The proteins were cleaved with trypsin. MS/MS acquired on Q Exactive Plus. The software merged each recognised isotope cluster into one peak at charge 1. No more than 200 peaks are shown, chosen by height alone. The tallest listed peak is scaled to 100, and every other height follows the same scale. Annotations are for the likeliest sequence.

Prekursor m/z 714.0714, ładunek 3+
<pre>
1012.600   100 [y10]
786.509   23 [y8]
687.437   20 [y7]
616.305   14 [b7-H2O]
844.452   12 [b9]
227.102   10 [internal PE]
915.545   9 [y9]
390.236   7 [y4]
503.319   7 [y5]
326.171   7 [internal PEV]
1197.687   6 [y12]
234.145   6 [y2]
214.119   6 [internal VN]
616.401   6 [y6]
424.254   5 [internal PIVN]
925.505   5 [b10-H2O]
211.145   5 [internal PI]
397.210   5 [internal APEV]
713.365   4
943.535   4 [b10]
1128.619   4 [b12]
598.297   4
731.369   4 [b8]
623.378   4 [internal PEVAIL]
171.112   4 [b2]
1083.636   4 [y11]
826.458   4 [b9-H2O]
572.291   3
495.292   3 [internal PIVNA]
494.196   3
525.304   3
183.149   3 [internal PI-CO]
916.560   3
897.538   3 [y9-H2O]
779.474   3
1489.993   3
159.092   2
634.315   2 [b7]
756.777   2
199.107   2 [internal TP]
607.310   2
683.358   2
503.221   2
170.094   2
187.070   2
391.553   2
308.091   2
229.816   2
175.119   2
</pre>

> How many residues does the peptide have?
Number of residues: 22.

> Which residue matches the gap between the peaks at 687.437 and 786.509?
The peaks are 99.072 apart, matching valine (V) with residue mass 99.068.

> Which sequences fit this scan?
#1 IGGTGFTPIVNAPEVAILGVSK [very strong, 99%]

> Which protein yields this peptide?
Dihydrolipoyllysine-residue acetyltransferase component of pyruvate dehydrogenase complex (aceF, Q59638), residues 473 to 494.

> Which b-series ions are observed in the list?
b2, b7, b8, b9, b10 and b12.

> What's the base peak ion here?
The peak at m/z 1012.600 belongs to y10, i.e. the last 10 residues (PEVAILGVSK), charge 1+.

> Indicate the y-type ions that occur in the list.
y2, y4, y5, y6, y7, y8, y9, y10, y11 and y12.